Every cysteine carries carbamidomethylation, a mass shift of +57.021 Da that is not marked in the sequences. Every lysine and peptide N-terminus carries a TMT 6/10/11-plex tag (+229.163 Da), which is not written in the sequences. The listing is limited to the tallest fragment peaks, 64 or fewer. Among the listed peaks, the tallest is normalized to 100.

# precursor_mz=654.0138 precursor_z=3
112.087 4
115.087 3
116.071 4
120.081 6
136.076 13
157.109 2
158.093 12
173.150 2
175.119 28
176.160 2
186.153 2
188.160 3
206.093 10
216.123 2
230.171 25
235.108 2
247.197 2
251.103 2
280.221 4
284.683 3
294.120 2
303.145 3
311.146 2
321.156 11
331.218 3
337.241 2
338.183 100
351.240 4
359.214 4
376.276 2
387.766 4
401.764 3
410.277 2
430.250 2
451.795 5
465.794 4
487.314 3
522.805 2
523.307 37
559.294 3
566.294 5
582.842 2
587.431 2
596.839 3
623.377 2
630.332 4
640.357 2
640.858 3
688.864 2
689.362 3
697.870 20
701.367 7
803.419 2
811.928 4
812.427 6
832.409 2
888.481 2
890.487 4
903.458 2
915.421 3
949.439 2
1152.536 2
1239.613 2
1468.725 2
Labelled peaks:
175.119 → y1
338.183 → y2
566.294 → y4
915.421 → y7
587.431 → b1
351.240 → b2^2+
401.764 → b3^2+
465.794 → b4^2+
523.307 → b5^2+
596.839 → b6^2+
640.357 → b7^2+
697.870 → b8^2+
811.928 → b10^2+
157.109 → y1-H2O
158.093 → y1-NH3
321.156 → y2-NH3
688.864 → b8-H2O^2+
689.362 → b8-NH3^2+
803.419 → b10-NH3^2+
235.108 → int FS
112.087 → imm(R-NH3)
120.081 → imm(F)
136.076 → imm(Y)
230.171 → cleaved tag
640.858 → b7^2+ isotope
812.427 → b10^2+ isotope
Rank 1: KNTQDFSDIN[+0.9840]YR (secure)
Precursor neutral mass: 1959.020 Da

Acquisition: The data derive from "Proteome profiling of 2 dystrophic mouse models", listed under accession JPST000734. Biological source: Mus musculus. Experimental condition: strain: C57BL/6 background; material: tibialis anterior muscle; health: mixed: healthy and Duchenne muscular dystrophy models; time: 16 weeks of age; multiplexed genotypes: wild type, mdx, mdx52 (3 mice each); fraction: IEF fraction 45. Protein cleavage by trypsin. MS instrument: Q Exactive | fragmentation: HCD.